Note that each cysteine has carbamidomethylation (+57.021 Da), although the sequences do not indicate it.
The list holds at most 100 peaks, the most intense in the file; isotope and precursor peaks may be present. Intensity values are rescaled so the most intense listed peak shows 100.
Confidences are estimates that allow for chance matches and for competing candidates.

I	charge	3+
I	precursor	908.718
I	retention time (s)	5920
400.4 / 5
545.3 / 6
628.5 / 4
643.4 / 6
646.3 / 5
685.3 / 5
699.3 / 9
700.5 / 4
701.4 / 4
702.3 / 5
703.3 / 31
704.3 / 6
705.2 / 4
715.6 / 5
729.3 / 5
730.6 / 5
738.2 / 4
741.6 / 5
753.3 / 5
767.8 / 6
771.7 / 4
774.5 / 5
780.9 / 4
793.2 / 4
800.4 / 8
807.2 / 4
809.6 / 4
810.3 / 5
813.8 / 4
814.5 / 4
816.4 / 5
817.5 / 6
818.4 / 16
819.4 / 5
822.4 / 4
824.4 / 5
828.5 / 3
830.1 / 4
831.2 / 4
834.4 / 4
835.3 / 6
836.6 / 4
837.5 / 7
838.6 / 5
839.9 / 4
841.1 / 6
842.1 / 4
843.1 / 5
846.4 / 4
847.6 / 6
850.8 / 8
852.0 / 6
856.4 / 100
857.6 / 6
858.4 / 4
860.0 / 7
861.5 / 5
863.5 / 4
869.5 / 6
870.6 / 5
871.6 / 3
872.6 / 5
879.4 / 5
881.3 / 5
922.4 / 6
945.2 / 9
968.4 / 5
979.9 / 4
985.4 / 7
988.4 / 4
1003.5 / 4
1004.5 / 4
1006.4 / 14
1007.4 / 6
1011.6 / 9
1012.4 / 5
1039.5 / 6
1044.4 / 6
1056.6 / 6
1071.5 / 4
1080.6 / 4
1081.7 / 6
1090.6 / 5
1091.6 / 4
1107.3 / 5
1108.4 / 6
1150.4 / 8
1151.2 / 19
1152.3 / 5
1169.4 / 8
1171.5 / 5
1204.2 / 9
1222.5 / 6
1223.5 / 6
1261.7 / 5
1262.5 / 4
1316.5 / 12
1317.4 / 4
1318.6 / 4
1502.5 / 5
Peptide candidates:
1. SAYGFHTASSCFWDTTSDGTCTVR[Label:13C(6)15N(4)] [0.99]
Molecular formula: C109[13C]6H164N28[15N]4O41S2
Calculated mass: 2723.1256 Da
Share of listed intensity explained: 40%
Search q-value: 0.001
Species: Homo sapiens
Residues whose order the peaks leave open: S1-A2, Y3-A8, S10-C11, D14-T15, T16-S17, C21-R24
Marked peaks:
y4	545.3
y5	646.3
y6-H2O	685.3
y6	703.3
y6 13C	704.3
b14-H2O++ or y7-H2O	800.4
y7	818.4
y7 13C	819.4
b8	835.3
y22+++	856.4
b9	922.4
y16++ or b17-H2O++	945.2
y9-H2O	988.4
y9	1006.4
y9 13C	1007.4
b18++	1011.6
b11	1169.4
y11	1222.5
b12	1316.5
b12 13C	1317.4
b13	1502.5

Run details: Sample source (organism): Homo sapiens. Experimental condition: strain: RPE-1; material: cell lysate; extract: GFP nanotrap immunoprecipitation; silac channels: GFP (light), GFP-SNX3 (medium), GFP-SNX12 (heavy). Protease used: trypsin. The instrument was LTQ Orbitrap Velos, and the fragmentation method was CID. MS2 resolution: low (0.5 m/z tolerance).